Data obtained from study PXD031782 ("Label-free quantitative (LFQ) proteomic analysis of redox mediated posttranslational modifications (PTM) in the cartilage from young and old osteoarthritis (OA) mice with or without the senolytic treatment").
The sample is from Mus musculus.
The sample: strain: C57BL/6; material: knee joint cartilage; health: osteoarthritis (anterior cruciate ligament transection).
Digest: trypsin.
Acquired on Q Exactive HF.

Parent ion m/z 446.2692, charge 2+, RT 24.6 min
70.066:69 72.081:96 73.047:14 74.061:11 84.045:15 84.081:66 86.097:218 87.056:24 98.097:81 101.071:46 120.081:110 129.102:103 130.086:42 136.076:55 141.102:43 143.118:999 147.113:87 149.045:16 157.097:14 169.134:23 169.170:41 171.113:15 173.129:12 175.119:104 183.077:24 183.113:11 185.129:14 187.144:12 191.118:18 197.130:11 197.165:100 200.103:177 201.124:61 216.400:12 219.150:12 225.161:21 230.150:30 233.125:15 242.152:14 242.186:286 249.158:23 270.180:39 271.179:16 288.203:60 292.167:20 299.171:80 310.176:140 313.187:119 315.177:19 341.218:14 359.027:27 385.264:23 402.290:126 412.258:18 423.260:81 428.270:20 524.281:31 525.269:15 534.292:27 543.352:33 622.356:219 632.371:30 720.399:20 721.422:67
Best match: [Carbamidomethyl]-LVAQLYK (90%)
Mods: carbamidomethylation on the N-terminus
Formula: C42H70N10O11
Calculated mass: 890.5226 Da
Mass error: +1.4 ppm
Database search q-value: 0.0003
Protein match: Citrate synthase, mitochondrial (Cs, Q9CZU6)
Location: 376-382
Protein's organism: Mus musculus
Neutral mass: 890.524 Da
Stretches of unproven order: none
Fragment assignments:
imm. V 72.081
imm. Q-NH3 84.045
imm. K-NH3 84.081
imm. L/I 86.097
imm. Q 101.071
y1-H2O 129.102
y1-NH3 130.086
imm. Y 136.076
a1 143.118
y1 147.113
b1 171.113
AQ internal 200.103
QL internal 242.152
a2 242.186
b2 270.180
y2-H2O 292.167
VAQ internal 299.171
y2 310.176
AQL internal 313.187
b3 341.218
VAQL internal 412.258
y3 423.260
y4-NH3 534.292
y5 622.356
y6 721.422